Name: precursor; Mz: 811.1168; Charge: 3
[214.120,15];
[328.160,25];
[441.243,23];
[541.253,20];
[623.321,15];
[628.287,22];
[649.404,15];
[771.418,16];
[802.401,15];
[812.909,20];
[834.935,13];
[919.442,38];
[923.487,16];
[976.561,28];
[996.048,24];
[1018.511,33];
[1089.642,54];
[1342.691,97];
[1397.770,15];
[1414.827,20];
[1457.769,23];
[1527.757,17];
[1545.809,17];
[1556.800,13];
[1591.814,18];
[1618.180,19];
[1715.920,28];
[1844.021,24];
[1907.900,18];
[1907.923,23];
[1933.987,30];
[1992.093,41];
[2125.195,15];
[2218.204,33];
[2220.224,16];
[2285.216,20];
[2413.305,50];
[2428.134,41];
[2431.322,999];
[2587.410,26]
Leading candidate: NVNIFKFIIPNIVKYSPHC[Carbamidomethyl]K
Est. probability: 0.99
Molecular formula: C115H179N29O27S
Error: +1.6 ppm
Matched intensity: 76%
Bond coverage: 14 of 19
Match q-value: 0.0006
Protein: L-lactate dehydrogenase A chain (Ldha, P06151)
Protein's organism: Mus musculus
Precursor neutral mass: 2430.329 Da
Assigned peaks: 2431.32 (precursor+), 1342.69 (y11+), 1089.64 (b9+), 919.44 (y7+), 1018.51 (y8+), 2218.20 (y18+), 1715.92 (y14+), 976.56 (b8+), 328.16 (b3+), 996.05 (y16++), 1844.02 (y15+), 441.24 (b4+), 628.29 (y5+), 2285.22 (b19+), 541.25 (y4+), 2125.20 (b18+), 623.32 (y10++), 214.12 (b2+)

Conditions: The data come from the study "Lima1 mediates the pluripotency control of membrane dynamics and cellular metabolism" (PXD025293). The sample was prepared from Mus musculus. Recorded for this sample: treatment: proximity-dependent biotinylation of Lima1 interactors; extract: anti-biotin antibody enrichment of biotinylated peptides. Protease: trypsin. Which instrument? timsTOF Pro. The software merged each recognised isotope cluster into one peak at charge 1.